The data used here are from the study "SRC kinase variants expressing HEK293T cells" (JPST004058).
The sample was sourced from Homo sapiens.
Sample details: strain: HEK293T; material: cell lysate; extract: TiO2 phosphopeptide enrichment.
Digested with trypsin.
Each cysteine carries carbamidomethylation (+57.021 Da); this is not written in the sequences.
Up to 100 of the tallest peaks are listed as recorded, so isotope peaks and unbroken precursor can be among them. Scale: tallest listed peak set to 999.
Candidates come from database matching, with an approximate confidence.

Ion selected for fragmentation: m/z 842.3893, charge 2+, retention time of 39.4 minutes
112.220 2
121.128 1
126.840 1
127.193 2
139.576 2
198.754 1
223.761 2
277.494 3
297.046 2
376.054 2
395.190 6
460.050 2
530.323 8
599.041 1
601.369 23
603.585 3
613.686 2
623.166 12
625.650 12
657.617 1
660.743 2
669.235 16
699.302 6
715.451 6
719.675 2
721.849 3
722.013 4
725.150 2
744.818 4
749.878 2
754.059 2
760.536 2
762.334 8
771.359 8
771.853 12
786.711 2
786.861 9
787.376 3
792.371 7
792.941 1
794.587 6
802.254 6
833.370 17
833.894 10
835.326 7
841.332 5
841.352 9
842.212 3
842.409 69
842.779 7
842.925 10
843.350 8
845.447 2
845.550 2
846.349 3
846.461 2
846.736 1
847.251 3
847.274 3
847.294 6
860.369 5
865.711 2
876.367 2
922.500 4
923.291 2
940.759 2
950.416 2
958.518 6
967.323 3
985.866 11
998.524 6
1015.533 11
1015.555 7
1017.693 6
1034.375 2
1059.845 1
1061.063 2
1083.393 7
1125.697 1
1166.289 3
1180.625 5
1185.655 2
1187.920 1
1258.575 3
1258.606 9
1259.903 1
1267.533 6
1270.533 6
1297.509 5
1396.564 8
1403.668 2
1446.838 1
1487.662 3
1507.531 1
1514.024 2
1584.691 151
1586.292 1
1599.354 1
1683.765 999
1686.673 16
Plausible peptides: {"VPDNY[+79.9663]GDEIAIELR": "60%"}
Assignments: 1683.765 parent | 1584.691 y13 | 601.369 y5 | 833.370 parent-H2O++ | 669.235 b5 | 1015.533 y9 | 1396.564 b12 | 530.323 y4 | 1083.393 b9 | 998.524 y9-NH3 | 1267.533 b11 | 958.518 y8 | 1258.575 y10 | 1487.662 y12